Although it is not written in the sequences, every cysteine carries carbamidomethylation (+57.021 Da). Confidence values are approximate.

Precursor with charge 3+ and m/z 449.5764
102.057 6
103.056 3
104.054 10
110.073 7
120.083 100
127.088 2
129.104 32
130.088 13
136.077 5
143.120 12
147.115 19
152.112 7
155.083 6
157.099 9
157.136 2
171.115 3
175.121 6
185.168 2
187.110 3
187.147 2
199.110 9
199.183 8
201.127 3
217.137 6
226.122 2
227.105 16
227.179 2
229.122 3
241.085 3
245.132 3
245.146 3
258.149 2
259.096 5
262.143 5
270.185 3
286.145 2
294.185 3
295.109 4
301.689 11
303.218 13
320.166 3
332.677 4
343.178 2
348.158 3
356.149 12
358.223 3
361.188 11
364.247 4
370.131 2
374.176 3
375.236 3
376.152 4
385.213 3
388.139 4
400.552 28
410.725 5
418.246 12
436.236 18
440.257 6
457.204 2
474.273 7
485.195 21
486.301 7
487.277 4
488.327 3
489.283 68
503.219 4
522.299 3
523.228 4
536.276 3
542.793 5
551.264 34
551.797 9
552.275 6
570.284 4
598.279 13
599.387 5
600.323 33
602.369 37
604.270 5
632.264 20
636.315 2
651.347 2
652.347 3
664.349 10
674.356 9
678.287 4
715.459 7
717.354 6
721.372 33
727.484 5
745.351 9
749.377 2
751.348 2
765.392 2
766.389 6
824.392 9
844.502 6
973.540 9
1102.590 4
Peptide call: FPEEEILADRK, probability 0.99
Chemical formula: C60H95N15O20
Precursor error: +14.5 ppm
Explained intensity: 63%
Bonds covered: 10 of 10
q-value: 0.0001
Protein match: Trypsin-like peptidase domain-containing protein (RAK27_14345, A0AAW9KCJ5)
Position in protein: 48-58
Species: Carnobacterium maltaromaticum
Order not fixed by the main ion series: none
Fragment matches: 147.115: y1, 303.218: y2, 152.112: y2(2+), 418.246: y3, 489.283: y4, 245.146: y4(2+), 602.369: y5, 301.689: y5(2+), 715.459: y6, 844.502: y7, 973.540: y8, 487.277: y8(2+), 1102.590: y9, 551.797: y9(2+), 600.323: y10(2+), 400.552: y10(3+), 245.132: b2, 374.176: b3, 503.219: b4, 632.264: b5, 745.351: b6, 129.104: y1-H2O, 130.088: y1-NH3, 542.793: y9-H2O(2+), 217.137: a2, 604.270: a5, 717.354: a6, 199.110: internal PE-CO, 199.183: internal IL-CO, 227.105: internal PE, 227.179: internal IL, 241.085: internal EE-H2O, 259.096: internal EE, 343.178: internal ADR, 356.149: internal PEE, 370.131: internal EEE-H2O, 388.139: internal EEE, 485.195: internal PEEE, 598.279: internal PEEEI, 102.057: imm(E), 120.083: imm(F)

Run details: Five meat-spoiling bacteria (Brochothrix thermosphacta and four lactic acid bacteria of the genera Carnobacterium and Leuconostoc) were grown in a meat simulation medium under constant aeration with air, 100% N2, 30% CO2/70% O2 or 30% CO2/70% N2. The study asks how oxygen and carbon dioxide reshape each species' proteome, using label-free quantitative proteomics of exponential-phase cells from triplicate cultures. Sample conditions: material: bacterial cells; medium: meat simulation medium; time: exponential growth phase. Cleaved with trypsin. Acquired on Q Exactive HF-X with HCD.